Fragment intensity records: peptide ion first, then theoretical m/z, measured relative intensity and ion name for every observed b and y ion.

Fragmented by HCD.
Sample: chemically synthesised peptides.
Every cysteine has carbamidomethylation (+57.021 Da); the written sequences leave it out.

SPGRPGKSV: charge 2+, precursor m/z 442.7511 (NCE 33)
118.086:27% [y1]
185.092:38% [b2]
205.118:55% [y2]
340.696:35% [b7^2]
384.212:55% [b8^2]
398.215:26% [b4]
399.235:100% [y8^2]
680.384:60% [b7]
700.410:90% [y7]
797.463:28% [y8]

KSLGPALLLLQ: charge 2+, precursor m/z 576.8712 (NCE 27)
147.076:100% [y1]
216.134:1% [b2]
242.150:2% [b5^2]
260.160:60% [y2]
329.218:2% [b3]
334.211:1% [b7^2]
373.245:9% [y3]
386.240:3% [b4]
390.753:8% [b8^2]
447.295:16% [b9^2]
483.293:1% [b5]
486.329:6% [y4]
503.837:5% [b10^2]
554.330:3% [b6]
599.413:1% [y5]
667.414:13% [b7]
767.503:1% [y7]
780.498:30% [b8]
824.524:2% [y8]
893.582:66% [b9]
937.608:1% [y9]
1006.666:58% [b10]

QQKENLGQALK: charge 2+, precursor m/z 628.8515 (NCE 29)
147.113:96% [y1]
257.124:38% [b2]
260.197:60% [y2]
331.234:45% [y3]
459.293:10% [y4]
500.793:49% [y9^2]
516.314:69% [y5]
743.441:61% [y7]
872.484:100% [y8]
1000.579:95% [y9]